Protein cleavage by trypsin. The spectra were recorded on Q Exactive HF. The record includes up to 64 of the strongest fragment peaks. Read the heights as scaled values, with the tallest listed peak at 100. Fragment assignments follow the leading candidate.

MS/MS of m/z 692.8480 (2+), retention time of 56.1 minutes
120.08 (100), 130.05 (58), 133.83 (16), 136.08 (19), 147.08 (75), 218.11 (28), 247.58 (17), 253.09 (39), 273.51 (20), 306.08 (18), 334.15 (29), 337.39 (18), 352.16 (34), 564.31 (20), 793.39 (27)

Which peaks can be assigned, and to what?
147.08: y1 +Q
218.11: y2 +A
253.09: b2 +HD
352.16: b3 +V
564.31: b5 +LV
793.39: b7 +DN
130.05: y1-NH3
334.15: b3-H2O
120.08: immonium F

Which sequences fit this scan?
HDVLVDNFLNAQ
Match confidence: 0.99

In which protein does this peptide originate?
Vacuolar protease A (pep2, O42630, Aspergillus fumigatus), residues 73 to 84; the same sequence is also encoded elsewhere (other genes: 7).